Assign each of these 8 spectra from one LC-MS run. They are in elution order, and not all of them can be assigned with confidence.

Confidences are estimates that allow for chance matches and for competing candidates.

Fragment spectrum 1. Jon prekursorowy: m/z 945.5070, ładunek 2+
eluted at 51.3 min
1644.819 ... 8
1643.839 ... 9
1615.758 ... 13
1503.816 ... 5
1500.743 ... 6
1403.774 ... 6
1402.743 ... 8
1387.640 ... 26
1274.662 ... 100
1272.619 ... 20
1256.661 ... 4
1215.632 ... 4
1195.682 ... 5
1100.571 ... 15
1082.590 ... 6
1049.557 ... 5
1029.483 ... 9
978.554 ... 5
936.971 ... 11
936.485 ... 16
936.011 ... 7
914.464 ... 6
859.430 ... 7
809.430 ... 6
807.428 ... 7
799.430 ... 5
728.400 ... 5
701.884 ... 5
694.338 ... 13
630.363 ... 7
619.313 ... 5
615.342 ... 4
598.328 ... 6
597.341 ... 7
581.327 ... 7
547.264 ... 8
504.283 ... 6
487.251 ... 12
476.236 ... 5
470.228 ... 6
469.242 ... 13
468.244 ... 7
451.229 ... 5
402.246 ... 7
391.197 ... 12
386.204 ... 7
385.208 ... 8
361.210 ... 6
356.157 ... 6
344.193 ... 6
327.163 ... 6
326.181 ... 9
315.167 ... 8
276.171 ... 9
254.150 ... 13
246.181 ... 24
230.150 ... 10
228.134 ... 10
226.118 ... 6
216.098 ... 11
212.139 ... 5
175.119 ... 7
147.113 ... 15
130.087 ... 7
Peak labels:
* 130.087 = y1-17
* 147.113 = y1
* 212.139 = TK-18 internal
* 216.098 = NT internal
* 226.118 = PQ internal
* 228.134 = IN internal
* 230.150 = TK internal
* 246.181 = y2
* 254.150 = b3-18
* 315.167 = SIN internal
* 326.181 = NTK-18 internal
* 344.193 = NTK internal
* 361.210 = y3
* 386.204 = b4
* 468.244 = PQLE internal
* 469.242 = b5-18
* 470.228 = b5-17
* 476.236 = y4
* 487.251 = b5
* 547.264 = y5
* 581.327 = PQLEI internal
* 597.341 = b6-18
* 598.328 = b11^2
* 615.342 = b6
* 694.338 = y6
* 701.884 = y12^2
* 728.400 = PQLEIF internal
* 807.428 = y7
* 809.430 = y14^2
* 936.011 = precursor-18^2
* 936.485 = y8
* 1049.557 = y9
* 1082.590 = b10
* 1195.682 = b11
* 1256.661 = y11-18
* 1274.662 = y11
* 1402.743 = y12
* 1503.816 = y13
* 1643.839 = b15
Candidate: ASINTKPQLEIFADDVK as its M+1 isotope (prob. 99%)
Calculated monoisotopic mass: 1887.9942 Da
Explained intensity: 66%

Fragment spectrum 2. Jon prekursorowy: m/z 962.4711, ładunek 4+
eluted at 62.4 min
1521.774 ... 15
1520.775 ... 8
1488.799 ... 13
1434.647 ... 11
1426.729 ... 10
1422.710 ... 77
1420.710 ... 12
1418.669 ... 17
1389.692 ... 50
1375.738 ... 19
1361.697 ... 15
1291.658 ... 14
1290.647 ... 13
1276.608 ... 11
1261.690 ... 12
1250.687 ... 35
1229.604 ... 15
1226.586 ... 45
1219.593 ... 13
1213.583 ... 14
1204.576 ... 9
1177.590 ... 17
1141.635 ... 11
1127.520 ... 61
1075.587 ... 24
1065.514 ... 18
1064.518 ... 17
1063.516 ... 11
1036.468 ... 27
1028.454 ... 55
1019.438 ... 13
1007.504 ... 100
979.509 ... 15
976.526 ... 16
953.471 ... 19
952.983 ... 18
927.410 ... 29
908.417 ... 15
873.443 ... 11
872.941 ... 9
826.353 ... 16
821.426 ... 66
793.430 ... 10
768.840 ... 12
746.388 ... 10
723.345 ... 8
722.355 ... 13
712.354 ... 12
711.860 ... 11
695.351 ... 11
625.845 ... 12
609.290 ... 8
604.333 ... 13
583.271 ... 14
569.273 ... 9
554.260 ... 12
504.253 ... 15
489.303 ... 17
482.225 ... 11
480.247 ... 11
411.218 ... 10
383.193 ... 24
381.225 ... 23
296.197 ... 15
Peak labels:
* 296.197 = PVV internal
* 383.193 = PN[+0.9840]GL internal
* 411.218 = b8^2
* 480.247 = PN[+0.9840]GLP internal
* 482.225 = y4
* 504.253 = b9^2
* 554.260 = b5
* 583.271 = y5
* 609.290 = PGPDIE internal
* 695.351 = b13^2
* 711.860 = y13^2
* 722.355 = b7
* 793.430 = a8
* 821.426 = b8
* 826.353 = y7
* 927.410 = y8
* 979.509 = a9
* 1007.504 = b9
* 1028.454 = y9
* 1127.520 = y10
* 1204.576 = b23-17^2
* 1219.593 = b11
* 1226.586 = y11
* 1229.604 = y23^2
* 1276.608 = b12
* 1361.697 = a13
* 1389.692 = b13
* 1422.710 = y13
Candidate: GRPNEPAVWPN[+0.9840]GLPGPDIENGQQPVVVTTNETGYDK (prob. 85%)
Calculated monoisotopic mass: 3845.8497 Da
Explained intensity: 58%

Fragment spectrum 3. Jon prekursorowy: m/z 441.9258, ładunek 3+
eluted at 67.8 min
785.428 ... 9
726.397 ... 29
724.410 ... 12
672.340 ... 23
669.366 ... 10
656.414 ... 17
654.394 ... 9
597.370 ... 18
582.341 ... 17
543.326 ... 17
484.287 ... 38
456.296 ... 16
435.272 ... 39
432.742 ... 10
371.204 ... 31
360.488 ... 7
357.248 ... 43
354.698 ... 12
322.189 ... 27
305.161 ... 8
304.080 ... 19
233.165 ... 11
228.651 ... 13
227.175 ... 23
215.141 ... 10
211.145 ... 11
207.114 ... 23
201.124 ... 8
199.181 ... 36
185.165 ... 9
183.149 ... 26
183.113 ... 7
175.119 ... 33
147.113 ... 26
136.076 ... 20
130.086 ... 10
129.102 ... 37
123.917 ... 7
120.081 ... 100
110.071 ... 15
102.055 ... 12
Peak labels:
* 120.081 = b2-17^2
* 175.119 = y1
* 199.181 = IL-28 internal
* 227.175 = IL internal
* 305.161 = y2-17
* 322.189 = y2
* 354.698 = y6-18^2
* 371.204 = b3
* 435.272 = y3
* 456.296 = a4
* 484.287 = b4
* 582.341 = y4
* 597.370 = b5
* 654.394 = b6
* 669.366 = y5
* 726.397 = y6
Candidate: VRDILGSFLFR as its M+1 isotope (prob. 99%)
Calculated monoisotopic mass: 1321.7507 Da
Explained intensity: 53%

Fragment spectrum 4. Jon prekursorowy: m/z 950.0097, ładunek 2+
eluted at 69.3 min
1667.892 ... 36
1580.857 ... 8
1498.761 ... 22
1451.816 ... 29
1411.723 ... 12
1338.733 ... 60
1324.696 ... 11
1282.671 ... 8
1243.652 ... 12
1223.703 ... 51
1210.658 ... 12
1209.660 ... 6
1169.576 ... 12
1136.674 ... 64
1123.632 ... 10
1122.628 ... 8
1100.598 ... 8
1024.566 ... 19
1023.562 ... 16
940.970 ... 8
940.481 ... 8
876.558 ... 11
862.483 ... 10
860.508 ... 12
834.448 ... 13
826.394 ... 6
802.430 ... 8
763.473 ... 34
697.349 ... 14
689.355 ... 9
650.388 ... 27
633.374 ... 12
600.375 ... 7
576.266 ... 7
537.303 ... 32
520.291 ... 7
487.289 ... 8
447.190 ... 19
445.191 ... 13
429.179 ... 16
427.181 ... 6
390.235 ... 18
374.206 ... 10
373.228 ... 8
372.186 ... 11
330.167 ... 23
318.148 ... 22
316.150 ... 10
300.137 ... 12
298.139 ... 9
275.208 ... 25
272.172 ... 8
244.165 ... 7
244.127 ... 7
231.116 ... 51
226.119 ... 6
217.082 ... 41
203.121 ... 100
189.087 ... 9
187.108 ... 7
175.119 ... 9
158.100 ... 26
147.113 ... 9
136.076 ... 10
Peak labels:
* 136.076 = imm(Y)
* 147.113 = y1
* 187.108 = VS internal
* 189.087 = SE-28 internal
* 203.121 = a2
* 217.082 = SE internal
* 231.116 = b2
* 244.127 = DK internal
* 275.208 = y2
* 298.139 = VSE-18 internal
* 300.137 = b3-18
* 316.150 = VSE internal
* 318.148 = b3
* 330.167 = SEL internal
* 374.206 = PYI internal
* 390.235 = y3
* 429.179 = b4-18
* 445.191 = SELD internal
* 447.190 = b4
* 487.289 = PYIL internal
* 537.303 = y4
* 600.375 = PYILL internal
* 650.388 = y5
* 763.473 = y6
* 834.448 = y14^2
* 876.558 = y7
* 1136.674 = y9
* 1223.703 = y10
* 1338.733 = y11
* 1451.816 = y12
* 1580.857 = y13
* 1667.892 = y14
Candidate: MVSELDSPYILLFDKK as its M+1 isotope (prob. 99%)
Calculated monoisotopic mass: 1896.9907 Da
Explained intensity: 70%
Source protein: Chaperonin GroEL (groEL, A0ABY0TZC6)

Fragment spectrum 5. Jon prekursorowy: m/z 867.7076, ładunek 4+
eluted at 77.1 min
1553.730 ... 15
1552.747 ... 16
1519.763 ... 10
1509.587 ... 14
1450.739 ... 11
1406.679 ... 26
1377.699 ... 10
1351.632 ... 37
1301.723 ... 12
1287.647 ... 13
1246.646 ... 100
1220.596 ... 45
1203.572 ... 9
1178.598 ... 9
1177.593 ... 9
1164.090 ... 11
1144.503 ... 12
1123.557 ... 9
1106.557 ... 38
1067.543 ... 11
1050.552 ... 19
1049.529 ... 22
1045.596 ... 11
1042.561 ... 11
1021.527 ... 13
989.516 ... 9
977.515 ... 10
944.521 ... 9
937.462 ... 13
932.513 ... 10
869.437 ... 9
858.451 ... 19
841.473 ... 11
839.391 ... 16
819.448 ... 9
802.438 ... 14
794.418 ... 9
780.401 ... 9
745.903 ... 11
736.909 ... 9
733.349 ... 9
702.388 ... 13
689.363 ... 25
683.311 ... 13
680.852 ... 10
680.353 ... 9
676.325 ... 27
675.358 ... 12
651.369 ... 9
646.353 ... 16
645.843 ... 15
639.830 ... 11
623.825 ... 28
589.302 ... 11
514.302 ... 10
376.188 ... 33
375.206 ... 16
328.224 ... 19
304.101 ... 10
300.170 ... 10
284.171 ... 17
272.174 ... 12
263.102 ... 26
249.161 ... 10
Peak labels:
* 284.171 = y2
* 639.830 = b12^2
* 676.325 = y11^2
* 680.353 = b13-18^2
* 680.852 = b13-17^2
* 689.363 = b13^2
* 733.349 = y12^2
* 736.909 = b14-18^2
* 745.903 = b14^2
* 802.438 = b15^2
* 944.521 = y8-64
* 1049.529 = b10-18
* 1067.543 = b10
* 1123.557 = y9
* 1287.647 = y11-64
* 1351.632 = y11
* 1377.699 = b13
Candidate: TVSSNLLQHSPNVIIIVVSNPMDTM[+15.9949]TYLVHK as its M+1 isotope (prob. 80%) / TVSSNLLQHSPNVIIIVVSNPM[+15.9949]DTMTYLVHK as its M+1 isotope (prob. 5%)

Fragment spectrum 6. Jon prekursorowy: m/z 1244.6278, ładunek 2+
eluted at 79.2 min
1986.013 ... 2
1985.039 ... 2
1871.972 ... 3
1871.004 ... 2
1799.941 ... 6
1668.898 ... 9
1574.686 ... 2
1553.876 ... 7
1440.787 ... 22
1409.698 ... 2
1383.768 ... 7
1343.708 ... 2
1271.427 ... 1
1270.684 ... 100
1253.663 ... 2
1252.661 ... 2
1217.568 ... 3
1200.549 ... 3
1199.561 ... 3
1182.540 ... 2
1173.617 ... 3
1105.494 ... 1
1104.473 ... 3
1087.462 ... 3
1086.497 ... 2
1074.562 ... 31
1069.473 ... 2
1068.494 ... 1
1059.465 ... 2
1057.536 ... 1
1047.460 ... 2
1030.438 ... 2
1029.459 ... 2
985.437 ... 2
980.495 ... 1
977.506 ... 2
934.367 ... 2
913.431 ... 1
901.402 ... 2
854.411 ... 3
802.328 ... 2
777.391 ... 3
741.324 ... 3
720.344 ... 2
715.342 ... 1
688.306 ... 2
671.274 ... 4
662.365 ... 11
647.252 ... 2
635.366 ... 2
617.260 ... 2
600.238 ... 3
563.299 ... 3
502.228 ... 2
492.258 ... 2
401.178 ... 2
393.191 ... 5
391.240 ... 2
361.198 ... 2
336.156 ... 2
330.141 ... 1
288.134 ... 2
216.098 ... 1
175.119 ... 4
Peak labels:
* 175.119 = y1
* 216.098 = SQ internal
* 288.134 = b2
* 330.141 = SQN internal
* 393.191 = y3
* 401.178 = SQNA internal
* 492.258 = y4
* 563.299 = y5
* 600.238 = b5-17
* 617.260 = b5
* 662.365 = y6
* 671.274 = b6-17
* 688.306 = b6
* 777.391 = y7
* 802.328 = b7-17
* 934.367 = b8
* 977.506 = y9
* 1029.459 = b9-18
* 1030.438 = b9-17
* 1047.460 = b9
* 1057.536 = y10-17
* 1074.562 = y10
* 1087.462 = b10-17
* 1104.473 = b10
* 1173.617 = y11
* 1199.561 = b11-18
* 1200.549 = b11-17
* 1217.568 = b11
* 1252.661 = y12-18
* 1253.663 = y12-17
* 1270.684 = y12
* 1383.768 = y13
* 1440.787 = y14
* 1553.876 = y15
* 1668.898 = y16
* 1799.941 = y17
* 1985.039 = y19
Candidate: WTSQNAMDLGIPVPSIDVAVSMR as its M+1 isotope (prob. 99%)
Calculated monoisotopic mass: 2486.2298 Da
Explained intensity: 84%

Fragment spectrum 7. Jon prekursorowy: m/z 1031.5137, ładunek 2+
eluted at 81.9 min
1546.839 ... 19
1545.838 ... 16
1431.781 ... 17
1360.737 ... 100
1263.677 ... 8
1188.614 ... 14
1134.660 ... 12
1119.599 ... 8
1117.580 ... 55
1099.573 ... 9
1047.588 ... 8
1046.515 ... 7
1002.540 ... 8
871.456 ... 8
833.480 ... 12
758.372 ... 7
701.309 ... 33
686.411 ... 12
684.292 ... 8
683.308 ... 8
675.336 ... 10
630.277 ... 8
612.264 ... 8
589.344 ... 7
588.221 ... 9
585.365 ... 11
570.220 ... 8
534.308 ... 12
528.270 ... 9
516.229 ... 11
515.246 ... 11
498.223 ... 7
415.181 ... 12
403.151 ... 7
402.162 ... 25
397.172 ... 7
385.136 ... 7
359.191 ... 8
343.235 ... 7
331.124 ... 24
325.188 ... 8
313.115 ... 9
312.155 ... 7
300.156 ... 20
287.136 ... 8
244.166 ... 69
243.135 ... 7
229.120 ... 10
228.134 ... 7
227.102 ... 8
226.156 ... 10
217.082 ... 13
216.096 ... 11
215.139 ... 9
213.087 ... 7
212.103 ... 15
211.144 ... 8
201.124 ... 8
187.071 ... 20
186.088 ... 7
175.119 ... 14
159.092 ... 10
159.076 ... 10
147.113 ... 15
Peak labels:
* 147.113 = y1
* 159.076 = a2
* 186.088 = NA internal
* 187.071 = b2
* 201.124 = ID-28 internal
* 213.087 = DP internal
* 215.139 = TL internal
* 216.096 = TN internal
* 217.082 = DT internal
* 226.156 = y2-18
* 227.102 = PE internal
* 229.120 = ID internal
* 244.166 = y2
* 287.136 = TNA internal
* 300.156 = b3
* 313.115 = DTN-18 internal
* 331.124 = DTN internal
* 359.191 = y3
* 397.172 = b4-18
* 402.162 = DTNA internal
* 415.181 = b4
* 498.223 = b5-18
* 516.229 = b5
* 528.270 = PESTL internal
* 585.365 = y5
* 612.264 = b6-18
* 630.277 = b6
* 675.336 = PESTLF internal
* 683.308 = b7-18
* 684.292 = b7-17
* 686.411 = y6
* 701.309 = b7
* 833.480 = y7
* 1047.588 = y9
* 1134.660 = y10
* 1263.677 = y11
* 1360.737 = y12
* 1431.781 = y13
* 1545.838 = y14
* 1546.839 = y14 isotope
Candidate: DAIDTNAPESTLFTLLDPK as its M+1 isotope (prob. 90%)
Calculated monoisotopic mass: 2060.0314 Da
Explained intensity: 71%

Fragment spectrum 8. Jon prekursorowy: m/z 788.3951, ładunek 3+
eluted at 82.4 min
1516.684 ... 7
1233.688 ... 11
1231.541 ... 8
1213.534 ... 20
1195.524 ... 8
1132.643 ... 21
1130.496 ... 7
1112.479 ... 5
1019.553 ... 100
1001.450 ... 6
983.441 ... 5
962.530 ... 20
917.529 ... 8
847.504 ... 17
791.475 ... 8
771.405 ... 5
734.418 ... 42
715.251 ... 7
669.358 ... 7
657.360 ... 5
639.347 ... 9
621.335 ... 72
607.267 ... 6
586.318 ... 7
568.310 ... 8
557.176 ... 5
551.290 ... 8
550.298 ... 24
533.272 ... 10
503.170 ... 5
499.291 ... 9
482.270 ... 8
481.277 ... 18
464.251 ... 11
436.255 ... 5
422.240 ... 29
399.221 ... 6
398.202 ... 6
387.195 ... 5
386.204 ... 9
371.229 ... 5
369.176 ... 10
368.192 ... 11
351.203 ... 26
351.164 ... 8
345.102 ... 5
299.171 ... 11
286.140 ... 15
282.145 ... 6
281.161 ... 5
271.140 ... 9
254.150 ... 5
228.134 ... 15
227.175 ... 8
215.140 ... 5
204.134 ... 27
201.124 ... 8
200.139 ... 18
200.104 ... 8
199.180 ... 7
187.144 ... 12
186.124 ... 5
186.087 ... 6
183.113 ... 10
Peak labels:
* 183.113 = SI-18 internal
* 186.087 = AN internal
* 186.124 = y2-18
* 187.144 = TI-28 internal
* 199.180 = LI-28 internal
* 200.104 = AQ internal
* 200.139 = a2
* 201.124 = SI internal
* 204.134 = y2
* 215.140 = TI internal
* 227.175 = LI internal
* 228.134 = b2
* 271.140 = AQA internal
* 281.161 = b3-18
* 282.145 = b3-17
* 286.140 = IGD internal
* 299.171 = b3
* 345.102 = NN[+0.9840]D internal
* 351.203 = y3
* 368.192 = b4-18
* 369.176 = b4-17
* 371.229 = VASI internal
* 386.204 = b4
* 399.221 = IGDL internal
* 422.240 = y4
* 481.277 = b5-18
* 499.291 = b5
* 533.272 = y5-17
* 550.298 = y5
* 568.310 = b6-18
* 586.318 = b6
* 621.335 = y6
* 639.347 = b7-18
* 657.360 = b7
* 734.418 = y7
* 771.405 = b8
* 847.504 = y8
* 962.530 = y9
* 983.441 = b10-18
* 1001.450 = b10
* 1019.553 = y10
* 1112.479 = b11-18
* 1130.496 = b11
* 1132.643 = y11
* 1213.534 = b12-18
* 1231.541 = b12
* 1233.688 = y12
* 1516.684 = b15
Candidate: QVASISANN[+0.9840]DETIGDLIAQAFGK (prob. 75%) / QVASISAN[+0.9840]NDETIGDLIAQAFGK (prob. 20%)

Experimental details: The sample under study is from Maribacter sp. MAR_2009_72. Experimental condition: strain: MAR_2009_72 (DSM 29384); material: cells; medium: HaHa_100V with 0.3 g/L casamino acids; treatment: galactose; dose: 2 g/L; time: harvest at OD600 0.25. Enzyme used for proteolysis: trypsin. Instrument and fragmentation method: Q Exactive HF, HCD.